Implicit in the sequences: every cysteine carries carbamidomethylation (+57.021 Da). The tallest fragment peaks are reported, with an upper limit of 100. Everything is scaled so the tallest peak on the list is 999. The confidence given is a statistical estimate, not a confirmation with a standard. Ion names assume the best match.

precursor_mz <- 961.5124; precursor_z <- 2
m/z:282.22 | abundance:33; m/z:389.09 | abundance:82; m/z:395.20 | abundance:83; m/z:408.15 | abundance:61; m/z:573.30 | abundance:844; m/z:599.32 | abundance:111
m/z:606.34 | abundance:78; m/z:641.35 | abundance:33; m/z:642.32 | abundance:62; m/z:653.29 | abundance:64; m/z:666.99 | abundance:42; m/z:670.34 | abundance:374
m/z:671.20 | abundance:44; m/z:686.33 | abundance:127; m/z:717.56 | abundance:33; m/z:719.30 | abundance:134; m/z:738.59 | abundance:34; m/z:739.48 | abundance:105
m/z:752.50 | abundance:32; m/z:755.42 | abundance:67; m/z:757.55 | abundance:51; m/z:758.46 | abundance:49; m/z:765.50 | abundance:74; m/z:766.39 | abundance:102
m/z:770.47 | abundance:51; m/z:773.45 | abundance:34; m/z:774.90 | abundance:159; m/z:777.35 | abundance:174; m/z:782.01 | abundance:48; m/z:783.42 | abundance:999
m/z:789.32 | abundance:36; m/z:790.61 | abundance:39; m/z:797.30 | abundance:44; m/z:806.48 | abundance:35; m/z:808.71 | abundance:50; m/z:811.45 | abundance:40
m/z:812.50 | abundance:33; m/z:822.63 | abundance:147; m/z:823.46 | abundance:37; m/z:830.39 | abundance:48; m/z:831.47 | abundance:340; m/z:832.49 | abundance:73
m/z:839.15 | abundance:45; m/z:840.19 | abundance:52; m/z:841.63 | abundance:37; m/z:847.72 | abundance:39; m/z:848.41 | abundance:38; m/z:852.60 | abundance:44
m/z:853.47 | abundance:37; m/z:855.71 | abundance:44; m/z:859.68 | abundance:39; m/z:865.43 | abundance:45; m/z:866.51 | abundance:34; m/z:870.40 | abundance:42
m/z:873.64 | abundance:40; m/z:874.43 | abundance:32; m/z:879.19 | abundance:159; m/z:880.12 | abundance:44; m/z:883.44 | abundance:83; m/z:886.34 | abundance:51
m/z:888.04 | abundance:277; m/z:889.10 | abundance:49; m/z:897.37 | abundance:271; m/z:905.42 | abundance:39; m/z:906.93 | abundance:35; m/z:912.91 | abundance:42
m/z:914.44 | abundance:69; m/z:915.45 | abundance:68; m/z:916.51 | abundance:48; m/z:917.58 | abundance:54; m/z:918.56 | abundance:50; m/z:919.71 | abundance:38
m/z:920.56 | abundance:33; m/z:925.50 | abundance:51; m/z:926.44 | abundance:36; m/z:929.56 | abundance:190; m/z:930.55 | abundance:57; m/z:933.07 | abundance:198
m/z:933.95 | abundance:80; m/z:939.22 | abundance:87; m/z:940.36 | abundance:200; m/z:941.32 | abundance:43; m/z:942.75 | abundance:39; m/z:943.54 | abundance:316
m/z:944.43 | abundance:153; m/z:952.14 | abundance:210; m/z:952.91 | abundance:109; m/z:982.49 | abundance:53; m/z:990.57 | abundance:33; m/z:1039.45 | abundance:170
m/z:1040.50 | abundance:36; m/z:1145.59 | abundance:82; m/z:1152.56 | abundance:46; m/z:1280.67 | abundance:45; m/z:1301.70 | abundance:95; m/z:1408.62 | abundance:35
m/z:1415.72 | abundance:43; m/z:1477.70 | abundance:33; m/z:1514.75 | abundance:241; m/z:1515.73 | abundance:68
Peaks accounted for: 831.47 [b14^2+]; 888.04 [b15^2+]; 1514.75 [b13]; 940.36 [y7]; 777.35 [y6]; 1039.45 [y8]; 1301.70 [b11]; 883.44 [b8]; 1145.59 [b10]; 1515.73 [b13 isotope]; 642.32 [b6]; 408.15 [y3]; 982.49 [b9]; 770.47 [b7]; 1152.56 [y9]; 1280.67 [y10]; 865.43 [b8-18]; 941.32 [y7 isotope]; 1415.72 [b12]; 1040.50 [y8 isotope]; 1408.62 [y11]
Shortlist:
1. LLDTAQQIVYRNVM[+15.9949]LE | 90%
Mods: oxidation on M14; Error: +6.4 ppm; Matched intensity: 23%; Backbone bonds with an ion: 11 of 15; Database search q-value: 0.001; Cleavage: one end was not made by the enzyme; Residues the ladder does not order: L1-A5

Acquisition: The fragmentation method was CID, and the measurements were made on Orbitrap Fusion ETD. Fragment masses are of low resolution, good to about 0.5 m/z. The sample consists of synthetic peptides.